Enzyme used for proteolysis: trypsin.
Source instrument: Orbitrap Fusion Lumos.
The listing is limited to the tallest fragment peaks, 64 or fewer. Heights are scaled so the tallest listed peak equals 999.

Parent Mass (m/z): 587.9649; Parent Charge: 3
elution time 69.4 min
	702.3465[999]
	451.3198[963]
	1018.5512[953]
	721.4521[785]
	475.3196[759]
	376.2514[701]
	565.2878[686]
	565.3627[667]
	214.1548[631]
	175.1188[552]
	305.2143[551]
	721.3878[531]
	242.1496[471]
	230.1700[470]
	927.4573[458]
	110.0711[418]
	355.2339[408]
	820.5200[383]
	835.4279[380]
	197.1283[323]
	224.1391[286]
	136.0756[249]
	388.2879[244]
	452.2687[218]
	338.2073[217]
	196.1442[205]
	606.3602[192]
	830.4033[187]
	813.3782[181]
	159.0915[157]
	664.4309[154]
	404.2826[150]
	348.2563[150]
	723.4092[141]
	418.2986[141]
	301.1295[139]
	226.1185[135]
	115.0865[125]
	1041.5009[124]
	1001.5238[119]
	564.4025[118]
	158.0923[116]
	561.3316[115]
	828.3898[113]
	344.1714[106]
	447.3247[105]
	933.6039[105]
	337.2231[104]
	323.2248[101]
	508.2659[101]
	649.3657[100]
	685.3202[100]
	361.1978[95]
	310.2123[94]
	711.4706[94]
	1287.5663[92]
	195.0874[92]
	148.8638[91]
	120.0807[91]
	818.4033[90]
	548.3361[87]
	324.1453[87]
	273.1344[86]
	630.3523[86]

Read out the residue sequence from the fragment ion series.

The precursor at m/z 587.9649, charge 3+, has a neutral mass of 1760.873 Da.

We read the y series from the C-terminus, starting from water plus a proton (19.018):
y1 175.1188: +156.1010 = R
y2 361.1978: +186.0790 = W
y3 508.2659: +147.0681 = F
y4 565.2878: +57.0219 = G
y5 702.3465: +137.0587 = H
y6 830.4033: +128.0568 = Q
y7 927.4573: +97.0540 = P
y8 1041.5009: +114.0436 = N
y10 1287.5663: +246.0654 = a mass that would fit D + M
Final y -> MH+: 474.31 = a mass that would fit A + V, or G + L/I, after taking off the terminal +304.21

b series | from N-terminus | start H+ (1.007):
b1 376.2514: +375.2441 = A with the terminal +304.21
b2 475.3196: +99.0682 = V
b3 606.3602: +131.0406 = M
b4 721.3878: +115.0276 = D
b5 835.4279: +114.0401 = N

The spectrum matches (tmtpro)-AVMDNPQHGFWR, whose calculated mass is 1760.874 Da.

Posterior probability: 99%
Peak annotations: 110.07 immonium H, 120.08 immonium F, 158.09 y1-NH3, 159.09 immonium W, 175.12 y1, 195.09 internal-HG, 226.12 internal-PQ, 305.21 cleaved tag, 344.17 y2-NH3, 348.26 a1, 361.20 y2, 376.25 b1, 447.32 a2, 475.32 b2, 508.27 y3, 565.29 y4, 606.36 b3, 685.32 y5-NH3, 702.35 y5, 721.39 b4, 813.38 y6-NH3, 818.40 b5-NH3, 830.40 y6, 835.43 b5, 927.46 y7, 1041.50 y8, 1287.57 y10